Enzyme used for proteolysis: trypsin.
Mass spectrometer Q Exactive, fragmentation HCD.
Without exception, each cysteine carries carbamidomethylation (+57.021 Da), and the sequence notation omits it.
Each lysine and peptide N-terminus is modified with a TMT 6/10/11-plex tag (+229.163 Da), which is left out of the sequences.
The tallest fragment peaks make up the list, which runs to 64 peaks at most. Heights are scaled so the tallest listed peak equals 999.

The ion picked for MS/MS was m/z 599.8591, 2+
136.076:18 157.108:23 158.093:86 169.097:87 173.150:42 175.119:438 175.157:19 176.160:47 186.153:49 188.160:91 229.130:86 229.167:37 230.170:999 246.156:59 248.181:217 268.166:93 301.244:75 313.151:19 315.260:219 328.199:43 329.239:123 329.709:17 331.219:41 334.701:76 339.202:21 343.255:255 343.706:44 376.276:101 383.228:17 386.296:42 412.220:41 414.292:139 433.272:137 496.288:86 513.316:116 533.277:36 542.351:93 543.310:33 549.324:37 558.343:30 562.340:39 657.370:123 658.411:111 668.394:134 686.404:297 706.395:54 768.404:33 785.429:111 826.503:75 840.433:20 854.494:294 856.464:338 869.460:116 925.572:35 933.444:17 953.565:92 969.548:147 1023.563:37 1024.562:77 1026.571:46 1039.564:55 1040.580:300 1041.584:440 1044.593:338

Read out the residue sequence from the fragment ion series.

The precursor, m/z 599.8591 with charge state 2+, has neutral mass 1197.704 Da.

Here is the y series, read from the C-terminus and starting from water plus a proton (19.018):
y1 175.119: +156.101 = R
y2 246.156: +71.037 = A
y ion 513.316: +267.160 = an unresolved gap
y ion 657.370: +144.054 = a gap consistent with G + S
y ion 785.429: +128.059 = Q
y ion 856.464: +71.035 = A
Delta mass, final y ion to intact peptide (MH+): 342.25 = L/I with the terminal +229.16

b series (read from the N-terminus; start 1.007, a proton):
b1 343.255: +342.248 = L/I with the terminal +229.16
b2 414.292: +71.037 = A
b3 542.351: +128.059 = Q
b5 686.404: +144.053 = a gap consistent with G + S
b7 854.494: +168.090 = a gap consistent with A + P
b8 953.565: +99.071 = V
From the last b ion to the whole peptide (MH+ - H2O): 227.14 = a gap consistent with A + R, or L/I + N, or Q + V

That gives LAQ{144.053}{168.090}VAR; these steps do not settle the rest. L is written for L/I.

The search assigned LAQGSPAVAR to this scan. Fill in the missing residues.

Gap 144.053 -> GS (144.053)
Gap 168.090 -> PA (168.090)
Peptide mass: 1197.703 Da (calculated).

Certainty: almost certain
Interpreted peaks: 175.119: y1, 246.156: y2, 513.316: y5, 657.370: y7, 785.429: y8, 856.464: y9, 343.255: b1, 414.292: b2, 542.351: b3, 686.404: b5, 854.494: b7, 953.565: b8, 157.108: y1-H2O, 158.093: y1-NH3, 229.130: y2-NH3, 328.199: y3-NH3, 496.288: y5-NH3, 768.404: y8-NH3, 668.394: b5-H2O, 315.260: a1, 386.296: a2, 658.411: a5, 826.503: a7, 925.572: a8, 169.097: internal PA, 268.166: internal PAV, 313.151: internal GSPA, 339.202: internal PAVA, 230.170: cleaved tag